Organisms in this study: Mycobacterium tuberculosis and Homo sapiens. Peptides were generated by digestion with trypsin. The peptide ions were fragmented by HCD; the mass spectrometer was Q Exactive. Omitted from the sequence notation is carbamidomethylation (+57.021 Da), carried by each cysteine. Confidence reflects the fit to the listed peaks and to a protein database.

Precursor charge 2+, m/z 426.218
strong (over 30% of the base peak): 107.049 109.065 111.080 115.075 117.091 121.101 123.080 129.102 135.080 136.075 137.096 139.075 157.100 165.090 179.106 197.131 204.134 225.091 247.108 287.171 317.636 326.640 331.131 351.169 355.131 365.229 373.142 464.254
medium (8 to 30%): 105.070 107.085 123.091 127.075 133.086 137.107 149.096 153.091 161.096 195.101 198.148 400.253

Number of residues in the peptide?
The peptide is 7 residues long.

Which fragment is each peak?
{"129.102": "y1-H2O", "136.075": "imm. Y", "204.134": "y2", "247.108": "a2", "287.171": "y3-CH4SO", "351.169": "y3", "400.253": "y4-CH4SO", "464.254": "y4"}

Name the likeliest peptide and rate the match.
(pyro)-QYLIM(ox)GK [near certain, 98%]

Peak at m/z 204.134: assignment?
m/z 204.134 is identified as y2, representing the last 2 residues (GK), charge 1+.

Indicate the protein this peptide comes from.
Complement C5 (C5, P01031, Homo sapiens), residues 1616 to 1622.

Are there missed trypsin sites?
Missed sites: 0.

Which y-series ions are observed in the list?
y2, y3 and y4.